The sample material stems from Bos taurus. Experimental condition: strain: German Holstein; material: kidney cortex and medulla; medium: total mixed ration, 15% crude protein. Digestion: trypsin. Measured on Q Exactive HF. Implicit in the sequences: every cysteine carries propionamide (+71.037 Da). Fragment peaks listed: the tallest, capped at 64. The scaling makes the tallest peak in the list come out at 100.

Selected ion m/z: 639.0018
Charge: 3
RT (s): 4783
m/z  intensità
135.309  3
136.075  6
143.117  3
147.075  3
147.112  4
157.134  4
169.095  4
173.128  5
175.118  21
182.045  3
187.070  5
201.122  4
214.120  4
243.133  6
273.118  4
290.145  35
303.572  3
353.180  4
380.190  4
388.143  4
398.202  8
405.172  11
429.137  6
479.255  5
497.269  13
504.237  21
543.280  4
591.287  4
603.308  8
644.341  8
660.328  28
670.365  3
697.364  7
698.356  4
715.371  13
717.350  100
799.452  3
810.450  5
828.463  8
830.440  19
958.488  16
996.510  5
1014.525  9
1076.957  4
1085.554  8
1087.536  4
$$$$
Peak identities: 175.118 [y1] | 290.145 [y2] | 405.172 [y3] | 504.237 [y4] | 603.308 [y5] | 660.328 [y6] | 717.350 [y7] | 830.440 [y8] | 958.488 [y10] | 1087.536 [y11] | 398.202 [b5] | 497.269 [b6] | 644.341 [b7] | 715.371 [b8] | 828.463 [b9] | 1014.525 [b11] | 1085.554 [b12] | 273.118 [y2-NH3] | 388.143 [y3-NH3] | 380.190 [b5-H2O] | 479.255 [b6-H2O] | 697.364 [b8-H2O] | 810.450 [b9-H2O] | 996.510 [b11-H2O] | 169.095 [internal-PA] | 187.070 [internal-EG] | 214.120 [internal-GGV] | 243.133 [internal-LE]
Candidate: TGPAAVFALEGALGGVVDDR
Confidence: firm, 99%
Modifications: none | Chemical formula: C84H135N23O28 | Calculated mass: 1913.9847 Da | Precursor mass error: -0.6 ppm | Share of listed intensity explained: 84% | From protein: Dysferlin (DYSF, A6QQP7) | Protein positions: 1106-1125 | Organism: Bos taurus | Observed mass: 1913.984 Da | Order not shown by the fragments: T1-A5